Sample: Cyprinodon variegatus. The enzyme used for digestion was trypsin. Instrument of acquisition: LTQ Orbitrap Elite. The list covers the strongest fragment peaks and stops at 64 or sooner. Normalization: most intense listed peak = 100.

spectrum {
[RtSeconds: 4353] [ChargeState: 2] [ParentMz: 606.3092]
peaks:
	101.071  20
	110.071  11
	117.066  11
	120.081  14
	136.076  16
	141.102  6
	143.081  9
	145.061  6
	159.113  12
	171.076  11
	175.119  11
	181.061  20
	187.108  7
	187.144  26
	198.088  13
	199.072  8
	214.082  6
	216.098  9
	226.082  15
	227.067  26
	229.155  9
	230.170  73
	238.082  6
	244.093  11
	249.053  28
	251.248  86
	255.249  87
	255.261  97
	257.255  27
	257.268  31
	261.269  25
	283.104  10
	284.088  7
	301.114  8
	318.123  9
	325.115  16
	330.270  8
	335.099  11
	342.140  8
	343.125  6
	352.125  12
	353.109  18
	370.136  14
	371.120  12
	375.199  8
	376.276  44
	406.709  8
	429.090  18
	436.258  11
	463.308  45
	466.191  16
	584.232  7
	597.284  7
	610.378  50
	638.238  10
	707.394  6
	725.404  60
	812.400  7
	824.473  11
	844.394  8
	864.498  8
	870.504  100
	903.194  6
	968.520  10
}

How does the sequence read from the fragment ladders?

Precursor at m/z 606.3092 and 2+, hence neutral mass 1210.604 Da.

The y ladder begins at 19.018 (water plus a proton) and is read from the C-terminus:
y1 376.276: +357.258 = K(+229.16)
y2 463.308: +87.032 = S
y3 610.378: +147.070 = F
y4 725.404: +115.026 = D
y5 824.473: +99.069 = V
y7 968.520: +144.047 = a gap (could be G + S, in either order)
Gap from the last y ion to MH+: 243.09 = a gap (could be D + Q, or E + N, or G + W, in either order)

b series from the N-terminal end, starting value H+ (1.007):
b2 244.093: +243.086 = a gap (could be D + Q, or E + N, or G + W, in either order)
b3 301.114: +57.021 = G

Between the cleavages of b 301.114 and y 824.473, by the precursor mass: 87.03 = S

From these steps alone: {243.086}GSVDFSK(+229.16).

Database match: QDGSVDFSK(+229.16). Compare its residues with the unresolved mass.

- QD: calculated 243.086, observed 243.086
Its calculated mass is 1210.603 Da, and the precursor gives 1210.604.

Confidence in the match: very strong
Assigned peaks: a1 (101.071), imm F (120.081), a2 (216.098), b2-H2O (226.082), b2-NH3 (227.067), whole tag (230.170), b2 (244.093), b3-H2O (283.104), b3-NH3 (284.088), b3 (301.114), b4-H2O (370.136), b4-NH3 (371.120), y1 (376.276), y2 (463.308), b6-H2O (584.232), y3 (610.378), y4-H2O (707.394), y4 (725.404), y5 (824.473), y7 (968.520)